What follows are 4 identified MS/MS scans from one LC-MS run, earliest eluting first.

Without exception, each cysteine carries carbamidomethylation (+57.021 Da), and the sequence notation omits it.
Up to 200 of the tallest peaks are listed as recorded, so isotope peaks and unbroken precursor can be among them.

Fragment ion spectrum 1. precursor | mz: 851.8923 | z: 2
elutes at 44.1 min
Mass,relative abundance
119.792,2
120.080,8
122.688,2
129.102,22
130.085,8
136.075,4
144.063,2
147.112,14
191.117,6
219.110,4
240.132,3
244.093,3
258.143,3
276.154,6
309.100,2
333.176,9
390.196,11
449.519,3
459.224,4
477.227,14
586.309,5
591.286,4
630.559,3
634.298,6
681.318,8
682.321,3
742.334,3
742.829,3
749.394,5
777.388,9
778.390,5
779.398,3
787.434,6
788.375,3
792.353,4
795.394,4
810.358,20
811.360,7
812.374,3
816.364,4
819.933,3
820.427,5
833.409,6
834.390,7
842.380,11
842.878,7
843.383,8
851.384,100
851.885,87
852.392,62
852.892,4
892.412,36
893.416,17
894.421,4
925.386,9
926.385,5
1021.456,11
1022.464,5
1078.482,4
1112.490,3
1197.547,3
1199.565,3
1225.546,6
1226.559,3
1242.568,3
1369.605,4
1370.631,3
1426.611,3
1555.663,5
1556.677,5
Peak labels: 147.11 is y1, 276.15 is y2, 333.18 is y3, 390.20 is y4, 477.23 is y5, 681.32 is y7, 810.36 is y8, 925.39 is y9, 634.30 is y12++, 742.33 is y14++, 219.11 is b2, 591.29 is b5, 777.39 is b7, 892.41 is b8, 1021.46 is b9, 1078.48 is b10, 1225.55 is b11, 1369.61 is b13, 1426.61 is b14, 1555.66 is b15, 129.10 is y1-H2O, 130.09 is y1-NH3, 258.14 is y2-H2O, 459.22 is y5-H2O, 792.35 is y8-H2O, 191.12 is a2, 749.39 is a7, 1197.55 is a11, 842.38 is prec-H2O++, 851.38 is prec++, 244.09 is int(GGE), 120.08 is imm. F, 682.32 is y7 isotope, 742.83 is y14++ isotope, 778.39 is b7 isotope, 779.40 is b7 2nd isotope, 811.36 is y8 isotope, 842.88 is prec-H2O++ isotope, 843.38 is prec-H2O++ 2nd isotope, 851.89 is prec++ isotope, 852.39 is prec++ 2nd isotope, 852.89 is prec++ 3rd isotope, 893.42 is b8 isotope, 894.42 is b8 2nd isotope, 926.39 is y9 isotope, 1022.46 is b9 isotope, 1226.56 is b11 isotope, 1556.68 is b15 isotope
Assignment: AFSERSVN[+0.9840]EGFSGGEK via the M+1 peak (prob. 90%)
Calculated monoisotopic mass: 1700.7642 Da
Neutral mass: 1701.770 Da (M+1 peak)
Residues the ladder does not order: A1-F2, S3-E4, S6-V7

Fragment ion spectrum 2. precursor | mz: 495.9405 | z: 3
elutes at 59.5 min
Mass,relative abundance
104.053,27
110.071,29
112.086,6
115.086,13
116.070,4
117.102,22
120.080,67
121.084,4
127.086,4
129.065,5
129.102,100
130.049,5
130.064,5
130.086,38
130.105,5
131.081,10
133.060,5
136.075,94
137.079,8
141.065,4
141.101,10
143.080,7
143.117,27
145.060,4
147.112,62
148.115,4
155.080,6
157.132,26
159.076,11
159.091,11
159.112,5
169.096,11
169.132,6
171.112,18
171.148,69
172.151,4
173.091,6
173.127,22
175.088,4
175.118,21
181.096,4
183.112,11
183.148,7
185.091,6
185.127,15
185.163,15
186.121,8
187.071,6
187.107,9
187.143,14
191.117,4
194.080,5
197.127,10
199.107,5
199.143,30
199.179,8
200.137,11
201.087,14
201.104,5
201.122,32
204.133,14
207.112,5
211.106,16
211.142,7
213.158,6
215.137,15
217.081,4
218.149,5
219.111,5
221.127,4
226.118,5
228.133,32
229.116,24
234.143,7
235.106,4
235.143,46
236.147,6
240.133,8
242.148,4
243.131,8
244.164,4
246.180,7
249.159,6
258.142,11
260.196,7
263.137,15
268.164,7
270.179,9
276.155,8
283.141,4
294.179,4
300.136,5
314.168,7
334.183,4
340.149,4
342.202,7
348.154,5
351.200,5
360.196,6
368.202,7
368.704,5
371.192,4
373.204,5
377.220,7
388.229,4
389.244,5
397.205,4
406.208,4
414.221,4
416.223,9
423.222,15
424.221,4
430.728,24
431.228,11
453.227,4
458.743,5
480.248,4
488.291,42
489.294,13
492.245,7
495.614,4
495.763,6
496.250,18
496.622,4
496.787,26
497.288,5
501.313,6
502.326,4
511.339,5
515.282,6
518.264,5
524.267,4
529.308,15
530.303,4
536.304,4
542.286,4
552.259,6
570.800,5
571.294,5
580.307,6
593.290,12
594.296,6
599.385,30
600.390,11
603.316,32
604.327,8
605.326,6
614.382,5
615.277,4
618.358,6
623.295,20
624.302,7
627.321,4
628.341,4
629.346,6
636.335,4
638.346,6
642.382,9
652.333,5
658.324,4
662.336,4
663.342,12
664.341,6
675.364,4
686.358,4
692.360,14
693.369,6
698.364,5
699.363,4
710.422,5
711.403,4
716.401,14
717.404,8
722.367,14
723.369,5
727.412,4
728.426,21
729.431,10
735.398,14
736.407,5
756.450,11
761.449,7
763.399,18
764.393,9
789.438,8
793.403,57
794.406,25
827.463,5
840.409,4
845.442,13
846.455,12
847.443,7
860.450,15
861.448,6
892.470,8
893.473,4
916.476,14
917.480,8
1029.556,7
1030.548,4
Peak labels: 147.11 is y1, 204.13 is y2, 488.29 is y4, 603.32 is y5, 716.40 is y6, 845.44 is y7, 423.22 is y7++, 916.48 is y8, 458.74 is y8++, 1029.56 is y9, 515.28 is y9++, 228.13 is b2, 129.10 is y1-H2O, 130.09 is y1-NH3, 186.12 is y2-H2O, 187.11 is y2-NH3, 414.22 is y7-H2O++, 570.80 is y10-H2O++, 571.29 is y10-NH3++, 211.11 is b2-NH3, 200.14 is a2, 112.09 is imm. R-NH3, 148.12 is y1 isotope, 489.29 is y4 isotope, 717.40 is y6 isotope, 917.48 is y8 isotope
Assignment: VQVELAEIDQRGK via the M+1 peak (prob. 99%)
Calculated monoisotopic mass: 1483.7995 Da
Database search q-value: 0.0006
Neutral mass: 1484.800 Da (M+1 peak)
Residues the ladder does not order: V1-Q2, V3-E4, Q10-R11

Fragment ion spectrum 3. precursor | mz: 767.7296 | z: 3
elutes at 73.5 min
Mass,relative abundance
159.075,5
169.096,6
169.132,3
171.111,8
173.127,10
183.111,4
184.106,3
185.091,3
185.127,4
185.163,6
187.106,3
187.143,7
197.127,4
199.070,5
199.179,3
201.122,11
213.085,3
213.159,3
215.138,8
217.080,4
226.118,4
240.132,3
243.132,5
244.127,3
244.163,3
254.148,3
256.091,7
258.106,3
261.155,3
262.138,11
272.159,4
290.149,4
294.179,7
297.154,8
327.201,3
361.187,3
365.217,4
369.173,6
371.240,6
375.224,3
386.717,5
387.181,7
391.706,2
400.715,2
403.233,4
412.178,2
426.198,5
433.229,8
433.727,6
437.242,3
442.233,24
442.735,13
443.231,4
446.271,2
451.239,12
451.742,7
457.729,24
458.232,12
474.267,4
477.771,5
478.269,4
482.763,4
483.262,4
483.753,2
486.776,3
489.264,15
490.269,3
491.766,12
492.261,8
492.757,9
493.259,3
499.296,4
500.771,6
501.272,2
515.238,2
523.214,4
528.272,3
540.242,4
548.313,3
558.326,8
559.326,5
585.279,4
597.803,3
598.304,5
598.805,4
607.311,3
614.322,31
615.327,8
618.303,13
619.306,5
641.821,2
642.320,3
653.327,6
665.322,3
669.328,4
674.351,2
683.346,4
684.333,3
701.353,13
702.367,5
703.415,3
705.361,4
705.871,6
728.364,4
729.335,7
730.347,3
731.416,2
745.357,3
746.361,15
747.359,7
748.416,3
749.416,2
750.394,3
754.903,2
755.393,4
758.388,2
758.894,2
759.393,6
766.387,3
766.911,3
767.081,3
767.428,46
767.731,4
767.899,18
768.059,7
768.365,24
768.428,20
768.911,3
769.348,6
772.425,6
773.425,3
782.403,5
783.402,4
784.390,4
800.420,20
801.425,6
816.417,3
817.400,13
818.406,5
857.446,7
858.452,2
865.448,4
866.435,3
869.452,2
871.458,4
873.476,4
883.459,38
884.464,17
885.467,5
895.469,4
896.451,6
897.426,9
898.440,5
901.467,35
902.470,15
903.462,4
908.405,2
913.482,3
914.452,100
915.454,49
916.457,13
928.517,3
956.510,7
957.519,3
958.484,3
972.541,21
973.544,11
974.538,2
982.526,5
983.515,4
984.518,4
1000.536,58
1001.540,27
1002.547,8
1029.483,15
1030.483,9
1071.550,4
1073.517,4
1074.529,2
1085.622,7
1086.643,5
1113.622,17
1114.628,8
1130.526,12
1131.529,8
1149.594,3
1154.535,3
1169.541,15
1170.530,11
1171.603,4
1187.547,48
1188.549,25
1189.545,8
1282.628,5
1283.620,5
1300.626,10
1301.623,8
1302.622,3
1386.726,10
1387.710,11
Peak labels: 262.14 is y2, 375.22 is y3, 489.26 is y4, 618.30 is y5, 746.36 is y6, 817.40 is y7, 914.45 is y8, 457.73 is y8++, 1029.48 is y9, 515.24 is y9++, 1130.53 is y10, 1187.55 is y11, 1300.63 is y12, 215.14 is b2, 371.24 is b3, 499.30 is b4, 614.32 is b5, 701.35 is b6, 800.42 is b7, 400.72 is b7++, 901.47 is b8, 451.24 is b8++, 1000.54 is b9, 500.77 is b9++, 1113.62 is b10, 1386.73 is b13, 244.13 is y2-H2O, 729.34 is y6-NH3, 896.45 is y8-H2O, 897.43 is y8-NH3, 1169.54 is y11-H2O, 1282.63 is y12-H2O, 641.82 is y12-H2O++, 197.13 is b2-H2O, 683.35 is b6-H2O, 684.33 is b6-NH3, 782.40 is b7-H2O, 391.71 is b7-H2O++, 883.46 is b8-H2O, 442.23 is b8-H2O++, 982.53 is b9-H2O, 983.52 is b9-NH3, 491.77 is b9-H2O++, 492.26 is b9-NH3++, 548.31 is b10-H2O++, 187.14 is a2, 772.43 is a7, 873.48 is a8, 972.54 is a9, 1085.62 is a10, 159.08 is int(GT), 169.10 is int(PA), 171.11 is int(LG), 173.13 is int(VT-CO), 183.11 is int(VT-H2O), 185.09 is int(DP-CO), 185.16 is int(VL-CO), 187.11 is int(SV), 199.07 is int(TD-H2O), 201.12 is int(VT), 213.09 is int(DP), 213.16 is int(VL), 217.08 is int(TD), 254.15 is int(LGT-H2O), 258.11 is int(QE), 272.16 is int(LGT), 297.15 is int(PAQ), 412.18 is int(DPAQ), 426.20 is int(PAQE), 540.24 is int(PAQEN), 442.74 is b8-H2O++ isotope, 451.74 is b8++ isotope, 458.23 is y8++ isotope, 490.27 is y4 isotope, 501.27 is b9++ isotope, 615.33 is b5 isotope, 619.31 is y5 isotope, 642.32 is y12-H2O++ isotope, 747.36 is y6 isotope, 773.43 is a7 isotope, 783.40 is b7-H2O isotope, 801.43 is b7 isotope, 818.41 is y7 isotope, 884.46 is b8-H2O isotope, 885.47 is b8-H2O 2nd isotope, 902.47 is b8 isotope, 915.45 is y8 isotope, 916.46 is y8 2nd isotope, 973.54 is a9 isotope, 984.52 is b9-NH3 isotope, 1001.54 is b9 isotope, 1002.55 is b9 2nd isotope, 1030.48 is y9 isotope, 1114.63 is b10 isotope, 1131.53 is y10 isotope, 1188.55 is y11 isotope, 1189.55 is y11 2nd isotope, 1301.62 is y12 isotope, 1302.62 is y12 2nd isotope
Assignment: TLRQDSVTVLGTDPAQENLDK via the M+1 peak (prob. 99%)
Calculated monoisotopic mass: 2299.1656 Da
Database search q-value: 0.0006
Neutral mass: 2300.167 Da (M+1 peak)
Residues the ladder does not order: T1-L2, D20-K21

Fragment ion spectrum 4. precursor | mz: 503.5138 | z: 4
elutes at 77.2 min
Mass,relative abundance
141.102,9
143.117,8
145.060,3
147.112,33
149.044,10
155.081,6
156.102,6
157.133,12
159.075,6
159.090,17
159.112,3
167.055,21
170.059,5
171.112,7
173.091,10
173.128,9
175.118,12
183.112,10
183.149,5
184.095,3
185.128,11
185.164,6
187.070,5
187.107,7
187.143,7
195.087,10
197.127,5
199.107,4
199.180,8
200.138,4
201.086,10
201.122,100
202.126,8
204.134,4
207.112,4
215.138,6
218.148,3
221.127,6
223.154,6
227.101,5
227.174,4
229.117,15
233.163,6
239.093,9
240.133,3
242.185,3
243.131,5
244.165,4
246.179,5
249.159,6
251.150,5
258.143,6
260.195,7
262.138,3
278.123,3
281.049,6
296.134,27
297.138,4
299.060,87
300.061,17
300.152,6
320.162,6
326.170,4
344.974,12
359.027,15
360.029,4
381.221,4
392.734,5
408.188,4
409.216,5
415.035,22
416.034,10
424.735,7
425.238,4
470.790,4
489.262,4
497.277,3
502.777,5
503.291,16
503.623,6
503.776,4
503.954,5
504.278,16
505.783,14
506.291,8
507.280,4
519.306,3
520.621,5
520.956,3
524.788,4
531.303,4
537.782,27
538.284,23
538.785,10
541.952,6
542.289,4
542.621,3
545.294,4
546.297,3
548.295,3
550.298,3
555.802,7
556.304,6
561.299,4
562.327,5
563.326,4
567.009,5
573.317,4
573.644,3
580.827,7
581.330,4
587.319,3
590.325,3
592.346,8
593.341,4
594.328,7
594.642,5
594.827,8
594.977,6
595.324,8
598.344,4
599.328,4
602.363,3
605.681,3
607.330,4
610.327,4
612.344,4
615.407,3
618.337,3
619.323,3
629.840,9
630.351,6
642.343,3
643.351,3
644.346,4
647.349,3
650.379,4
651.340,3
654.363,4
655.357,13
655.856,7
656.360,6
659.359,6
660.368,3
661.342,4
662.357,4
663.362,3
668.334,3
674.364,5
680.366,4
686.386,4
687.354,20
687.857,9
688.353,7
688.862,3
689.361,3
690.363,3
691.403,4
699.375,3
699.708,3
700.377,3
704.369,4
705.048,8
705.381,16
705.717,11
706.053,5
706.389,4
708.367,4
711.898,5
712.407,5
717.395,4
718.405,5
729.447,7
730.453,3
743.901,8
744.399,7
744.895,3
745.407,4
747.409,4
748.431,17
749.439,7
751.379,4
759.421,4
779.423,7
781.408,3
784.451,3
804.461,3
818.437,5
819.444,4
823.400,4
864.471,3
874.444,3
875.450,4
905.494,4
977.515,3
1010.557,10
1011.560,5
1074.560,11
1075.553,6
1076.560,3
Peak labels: 147.11 is y1, 260.20 is y2, 424.74 is y7++, 1074.56 is y9, 537.78 is y9++, 594.33 is y10++, 629.84 is y11++, 687.35 is y12++, 743.90 is y13++, 541.95 is y14+++, 594.64 is y16+++, 229.12 is b2, 242.19 is y2-H2O, 392.73 is y7-CH4SO++, 1010.56 is y9-CH4SO, 505.78 is y9-CH4SO++, 562.33 is y10-CH4SO++, 655.36 is y12-CH4SO++, 711.90 is y13-CH4SO++, 201.12 is a2, 278.12 is int(TGH-H2O), 296.13 is int(TGH), 300.15 is int(IDA), 409.22 is int(LTGH), 668.33 is int(PEGREV), 202.13 is a2 isotope, 297.14 is int(TGH) isotope, 425.24 is y7++ isotope, 538.28 is y9++ isotope, 538.79 is y9++ 2nd isotope, 542.29 is y14+++ isotope, 542.62 is y14+++ 2nd isotope, 594.83 is y10++ isotope, 594.98 is y16+++ isotope, 595.32 is y10++ 2nd isotope, 655.86 is y12-CH4SO++ isotope, 656.36 is y12-CH4SO++ 2nd isotope, 687.86 is y12++ isotope, 688.35 is y12++ 2nd isotope, 688.86 is y12++ 3rd isotope, 744.40 is y13++ isotope, 744.90 is y13++ 2nd isotope, 1011.56 is y9-CH4SO isotope
Assignment: DLTGHIDALPEGREVM[+15.9949]LK via the M+1 peak (prob. 98%)
Calculated monoisotopic mass: 2009.0252 Da
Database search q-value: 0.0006
Neutral mass: 2010.026 Da (M+1 peak)
Residues the ladder does not order: D1-L2, T3-G4, P10-E11, G12-M16

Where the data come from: Experimental condition: organism: Homo sapiens; material: dental calculus (archaeological). Cleaved with trypsin. Instrument = Q Exactive Plus; fragmentation = HCD.